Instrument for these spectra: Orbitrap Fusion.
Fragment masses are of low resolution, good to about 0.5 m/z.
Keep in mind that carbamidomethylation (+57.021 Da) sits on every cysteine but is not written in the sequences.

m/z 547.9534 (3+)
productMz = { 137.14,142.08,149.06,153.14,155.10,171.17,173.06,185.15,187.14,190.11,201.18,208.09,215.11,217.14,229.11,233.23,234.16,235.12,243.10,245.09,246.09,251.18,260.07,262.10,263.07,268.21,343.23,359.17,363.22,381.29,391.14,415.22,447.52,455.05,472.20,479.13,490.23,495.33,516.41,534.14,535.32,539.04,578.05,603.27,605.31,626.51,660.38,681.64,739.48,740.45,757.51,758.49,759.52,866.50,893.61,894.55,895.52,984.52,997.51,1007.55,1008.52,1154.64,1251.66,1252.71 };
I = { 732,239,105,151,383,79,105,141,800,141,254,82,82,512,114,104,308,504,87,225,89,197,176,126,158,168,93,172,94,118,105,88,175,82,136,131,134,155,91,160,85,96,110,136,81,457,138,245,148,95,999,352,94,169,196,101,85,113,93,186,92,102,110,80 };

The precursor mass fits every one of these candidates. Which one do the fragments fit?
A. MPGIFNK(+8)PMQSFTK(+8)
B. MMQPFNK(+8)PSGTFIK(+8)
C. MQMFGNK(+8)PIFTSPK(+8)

Option B: MMQPFNK(+8)PSGTFIK(+8).

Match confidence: almost certain, 99%
Labelled peaks:
  155.10 y1
  268.21 y2
  415.22 y3
  208.09 y3²⁺
  516.41 y4
  660.38 y6
  757.51 y7
  893.61 y8
  447.52 y8²⁺
  1007.55 y9
  1154.64 y10
  578.05 y10²⁺
  1251.66 y11
  626.51 y11²⁺
  263.07 b2
  391.14 b3
  137.14 y1-H2O
  251.18 y2-NH3
  495.33 y9-H2O²⁺
  245.09 b2-H2O
  605.31 b11-H2O²⁺
  235.12 a2
  363.22 a3
  758.49 y7 13C
  894.55 y8 13C
  1008.52 y9 13C
  1252.71 y11 13C